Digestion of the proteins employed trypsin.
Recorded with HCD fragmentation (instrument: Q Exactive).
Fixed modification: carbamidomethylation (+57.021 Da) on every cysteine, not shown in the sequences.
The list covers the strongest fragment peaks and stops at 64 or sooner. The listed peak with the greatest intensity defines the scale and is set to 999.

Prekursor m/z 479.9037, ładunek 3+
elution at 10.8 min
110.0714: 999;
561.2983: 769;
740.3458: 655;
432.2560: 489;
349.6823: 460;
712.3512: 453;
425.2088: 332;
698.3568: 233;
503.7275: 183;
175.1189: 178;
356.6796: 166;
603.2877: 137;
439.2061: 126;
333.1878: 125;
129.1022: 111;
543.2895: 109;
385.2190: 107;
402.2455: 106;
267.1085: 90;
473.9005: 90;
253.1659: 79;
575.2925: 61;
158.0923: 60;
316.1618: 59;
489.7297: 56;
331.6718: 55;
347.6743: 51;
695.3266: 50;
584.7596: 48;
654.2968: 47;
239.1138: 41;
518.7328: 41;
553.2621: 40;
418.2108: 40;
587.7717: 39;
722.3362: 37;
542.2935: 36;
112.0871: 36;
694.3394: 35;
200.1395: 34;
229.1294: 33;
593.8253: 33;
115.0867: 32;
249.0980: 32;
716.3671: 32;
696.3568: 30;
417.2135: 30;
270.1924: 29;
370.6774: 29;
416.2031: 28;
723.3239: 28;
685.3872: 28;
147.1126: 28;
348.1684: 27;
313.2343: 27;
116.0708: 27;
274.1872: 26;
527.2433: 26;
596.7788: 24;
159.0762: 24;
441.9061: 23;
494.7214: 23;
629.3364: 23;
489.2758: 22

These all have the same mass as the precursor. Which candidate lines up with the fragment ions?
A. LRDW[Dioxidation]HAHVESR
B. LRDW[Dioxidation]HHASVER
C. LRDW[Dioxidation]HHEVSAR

C - LRDW[Dioxidation]HHEVSAR. Matched b and y fragment ions: 11 for A, 13 for B and 18 for C.

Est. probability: 90%
Interpreted peaks:
110.0714  immonium H
112.0871  immonium R-NH3
158.0923  y1-NH3
159.0762  SA internal
175.1189  y1
229.1294  y2-NH3
239.1138  HE-CO internal
249.0980  HE-H2O internal
253.1659  b2-NH3
267.1085  HE internal
270.1924  b2
316.1618  y3-NH3
333.1878  y3
349.6823  y6(2+)
370.6774  b5(2+)
385.2190  b3
418.2108  y7(2+)
432.2560  y4
439.2061  b6(2+)
473.9005  prec-H2O(3+)
494.7214  b7-H2O(2+)
503.7275  b7(2+)
518.7328  y8-NH3(2+)
527.2433  y8(2+)
543.2895  y5-H2O
553.2621  b8(2+)
561.2983  y5
575.2925  a4
584.7596  y9(2+)
587.7717  b9-H2O(2+)
596.7788  b9(2+)
603.2877  b4
654.2968  y10-NH3(2+)
698.3568  y6
712.3512  a5
722.3362  b5-H2O
723.3239  b5-NH3
740.3458  b5